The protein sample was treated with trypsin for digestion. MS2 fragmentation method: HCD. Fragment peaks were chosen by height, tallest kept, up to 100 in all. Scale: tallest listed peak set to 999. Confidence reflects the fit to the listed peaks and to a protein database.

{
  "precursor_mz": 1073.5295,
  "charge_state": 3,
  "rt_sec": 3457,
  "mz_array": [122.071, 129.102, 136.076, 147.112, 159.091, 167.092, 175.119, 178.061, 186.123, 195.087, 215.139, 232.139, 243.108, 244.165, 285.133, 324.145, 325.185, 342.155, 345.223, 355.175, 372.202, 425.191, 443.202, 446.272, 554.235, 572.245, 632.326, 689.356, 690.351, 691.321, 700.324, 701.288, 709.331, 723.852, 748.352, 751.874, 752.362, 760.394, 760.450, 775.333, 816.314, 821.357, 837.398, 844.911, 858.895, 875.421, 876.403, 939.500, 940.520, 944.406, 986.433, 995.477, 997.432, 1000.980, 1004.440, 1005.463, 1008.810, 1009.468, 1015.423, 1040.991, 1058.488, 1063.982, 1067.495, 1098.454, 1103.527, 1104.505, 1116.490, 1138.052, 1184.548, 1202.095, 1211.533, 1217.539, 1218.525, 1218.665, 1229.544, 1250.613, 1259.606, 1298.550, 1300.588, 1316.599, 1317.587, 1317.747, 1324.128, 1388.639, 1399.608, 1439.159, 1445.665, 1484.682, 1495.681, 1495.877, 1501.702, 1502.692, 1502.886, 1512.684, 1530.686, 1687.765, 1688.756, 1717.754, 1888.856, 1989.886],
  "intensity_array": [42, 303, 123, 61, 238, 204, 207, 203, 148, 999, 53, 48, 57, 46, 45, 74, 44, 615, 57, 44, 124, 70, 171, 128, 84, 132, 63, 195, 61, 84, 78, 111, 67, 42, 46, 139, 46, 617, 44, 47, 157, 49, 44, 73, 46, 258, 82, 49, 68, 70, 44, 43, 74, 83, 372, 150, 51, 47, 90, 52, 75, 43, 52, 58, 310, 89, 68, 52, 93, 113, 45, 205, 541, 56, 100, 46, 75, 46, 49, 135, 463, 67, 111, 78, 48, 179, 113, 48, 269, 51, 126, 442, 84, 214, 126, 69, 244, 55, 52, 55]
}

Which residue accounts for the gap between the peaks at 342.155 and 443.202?
gap=101.047; residue=threonine (T); residue mass=101.048

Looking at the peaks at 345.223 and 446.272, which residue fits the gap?
Gap: 101.049 | Match: threonine (T) | Residue mass: 101.048

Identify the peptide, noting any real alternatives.
GHFTEEDKATITSLWGKVN(+0.98)VEDAGGETLGR (0.98)

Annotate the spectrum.
175.119 y(1)+
232.139 y(2)+
345.223 y(3)+
446.272 y(4)+
689.356 y(7)+
760.394 y(8)+
875.421 y(9)+
1103.527 y(11)+
751.874 y(15)++
844.911 y(16)++
195.087 b(2)+
342.155 b(3)+
443.202 b(4)+
572.245 b(5)+
701.288 b(6)+
816.314 b(7)+
944.406 b(8)+
1116.490 b(10)+
709.331 b(13)++
1300.588 y(13)-NH3+
324.145 b(3)-H2O+
425.191 b(4)-H2O+
554.235 b(5)-H2O+
997.432 b(9)-H2O+
700.324 b(13)-H2O++
167.092 a(2)+
186.123 internal-GK
215.139 internal-TI
285.133 internal-HF
372.202 internal-WGK
159.091 Imm-W

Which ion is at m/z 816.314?
Peak m/z 816.314 -> b(7)+: the first 7 residues (GHFTEED), charge 1+.

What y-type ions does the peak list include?
y1, y2, y3, y4, y7, y8, y9, y11, y15 and y16.

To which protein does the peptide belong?
Hemoglobin subunit gamma-2 (HBG2, P69892), residues 2 to 31; the same sequence is also encoded elsewhere (other genes: 1).